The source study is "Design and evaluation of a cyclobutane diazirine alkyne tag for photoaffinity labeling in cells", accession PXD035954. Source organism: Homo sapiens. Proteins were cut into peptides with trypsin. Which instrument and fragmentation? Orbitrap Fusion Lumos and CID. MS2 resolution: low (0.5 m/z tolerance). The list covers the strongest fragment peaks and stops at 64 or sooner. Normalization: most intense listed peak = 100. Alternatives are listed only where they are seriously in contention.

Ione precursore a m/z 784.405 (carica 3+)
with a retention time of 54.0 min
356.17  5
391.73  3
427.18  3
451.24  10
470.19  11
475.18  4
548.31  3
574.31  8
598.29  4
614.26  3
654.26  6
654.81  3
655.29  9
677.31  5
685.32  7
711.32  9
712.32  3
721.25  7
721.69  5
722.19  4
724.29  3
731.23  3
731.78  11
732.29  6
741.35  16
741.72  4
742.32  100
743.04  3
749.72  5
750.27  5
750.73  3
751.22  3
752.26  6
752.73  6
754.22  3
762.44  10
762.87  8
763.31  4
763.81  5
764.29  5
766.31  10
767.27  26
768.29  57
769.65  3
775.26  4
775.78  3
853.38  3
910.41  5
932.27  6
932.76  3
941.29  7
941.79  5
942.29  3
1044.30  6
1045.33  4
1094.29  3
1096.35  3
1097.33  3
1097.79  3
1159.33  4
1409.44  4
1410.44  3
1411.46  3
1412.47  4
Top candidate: [TMTpro]-GLVHAAGPGQDSGSQAGSPPTR, 0.99
Modified residues: a TMTpro tag on the N-terminus | Bonds covered: 10 of 21 | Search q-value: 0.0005 | Residues the ladder does not order: G1-L2, P8-D11, S12-Q15, G17-S18, P19-R22
Identified fragments:
470.19  y_4
614.26  y_6
685.32  y_7
721.25  y_15^2+
749.72  y_16^2+
475.18  b_2
574.31  b_3
711.32  b_4
391.73  b_5^2+
853.38  b_6
427.18  b_6^2+
910.41  b_7
654.26  b_11^2+
712.32  b_4 iso1